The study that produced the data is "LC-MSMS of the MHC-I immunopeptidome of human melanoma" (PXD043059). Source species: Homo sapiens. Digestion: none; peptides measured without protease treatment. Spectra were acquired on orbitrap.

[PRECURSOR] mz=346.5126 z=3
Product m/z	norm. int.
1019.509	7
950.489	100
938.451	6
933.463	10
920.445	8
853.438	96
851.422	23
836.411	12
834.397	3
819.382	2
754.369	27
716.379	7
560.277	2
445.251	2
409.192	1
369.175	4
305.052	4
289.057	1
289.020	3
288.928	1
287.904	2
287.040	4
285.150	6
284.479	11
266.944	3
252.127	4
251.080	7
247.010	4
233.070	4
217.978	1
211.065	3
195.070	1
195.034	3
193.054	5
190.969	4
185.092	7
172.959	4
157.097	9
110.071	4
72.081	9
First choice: SPHRDRNGV, secure
Modified residues: none; Formula: C41H68N18O14; Theoretical neutral mass: 1036.5162 Da; Intensity explained: 65%; Bond coverage: 6 of 8; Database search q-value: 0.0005; Taxon: Homo sapiens; Order taken from the database: R6-G8
Ions assigned: y4 at 445.251; y5 at 560.277; y6 at 716.379; y7 at 853.438; y7 3+ at 285.150; y8 at 950.489; b2 at 185.092; b8 at 920.445; y7-NH3 at 836.411; y8-NH3 at 933.463; a2 at 157.097; internal HRD at 409.192; imm(V) at 72.081; imm(H) at 110.071